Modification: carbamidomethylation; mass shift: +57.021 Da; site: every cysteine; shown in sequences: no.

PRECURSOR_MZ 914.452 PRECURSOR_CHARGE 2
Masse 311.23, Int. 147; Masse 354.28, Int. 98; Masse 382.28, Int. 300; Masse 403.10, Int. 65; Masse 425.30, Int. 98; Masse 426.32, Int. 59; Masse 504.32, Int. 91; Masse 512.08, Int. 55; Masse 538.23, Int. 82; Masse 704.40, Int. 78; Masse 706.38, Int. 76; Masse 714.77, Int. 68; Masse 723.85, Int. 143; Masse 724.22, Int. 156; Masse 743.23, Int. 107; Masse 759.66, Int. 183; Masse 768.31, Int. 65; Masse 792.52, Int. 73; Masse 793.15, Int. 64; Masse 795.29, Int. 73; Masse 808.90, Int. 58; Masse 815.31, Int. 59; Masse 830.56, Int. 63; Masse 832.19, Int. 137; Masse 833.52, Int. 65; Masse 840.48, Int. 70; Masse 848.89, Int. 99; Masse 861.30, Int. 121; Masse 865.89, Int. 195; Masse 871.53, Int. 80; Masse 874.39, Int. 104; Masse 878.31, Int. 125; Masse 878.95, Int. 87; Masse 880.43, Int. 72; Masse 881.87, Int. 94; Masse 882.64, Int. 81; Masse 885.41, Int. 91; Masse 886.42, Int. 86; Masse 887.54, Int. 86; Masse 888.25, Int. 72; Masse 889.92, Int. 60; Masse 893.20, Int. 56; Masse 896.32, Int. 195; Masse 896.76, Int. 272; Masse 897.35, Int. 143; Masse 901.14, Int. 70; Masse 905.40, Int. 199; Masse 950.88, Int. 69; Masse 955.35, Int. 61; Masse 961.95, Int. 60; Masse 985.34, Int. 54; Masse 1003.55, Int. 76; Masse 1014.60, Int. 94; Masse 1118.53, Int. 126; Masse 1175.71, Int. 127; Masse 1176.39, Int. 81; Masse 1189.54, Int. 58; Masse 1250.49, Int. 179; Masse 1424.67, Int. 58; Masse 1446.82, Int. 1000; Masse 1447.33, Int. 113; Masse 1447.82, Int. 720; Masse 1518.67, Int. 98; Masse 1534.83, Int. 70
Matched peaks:
ion	m/z
y4	504.32
y6 +TV	704.40
y7 +E	833.52
y10 +GEV	1118.53
y11 +G	1175.71
y14 +PSS	1446.82
y14^2+	724.22
y15^2+ +A	759.66
y16^2+ +A	795.29
y17^2+ +A	830.56
y18^2+ +P	878.95
b4	311.23
b5 +A	382.28
b11	896.32
b17-H2O	1534.83
a5	354.28
a7	538.23
precursor-H2O^2+	905.40
Interpretation: APAAAPSSGGEVETVVETR
Confidence in the match: very high
Bonds covered: 11 of 18; Species: Prymnesium parvum

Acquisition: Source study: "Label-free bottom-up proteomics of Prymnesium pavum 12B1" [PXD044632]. The biological material was derived from Prymnesium parvum. Recorded for this sample: strain: 12B1; material: lyophilized cell pellet; extract: tryptic peptides (urea/SDS lysate). The protease used was trypsin. Spectra from Orbitrap Fusion, fragmentation method CID. Expect fragment mass errors of up to 0.5 m/z.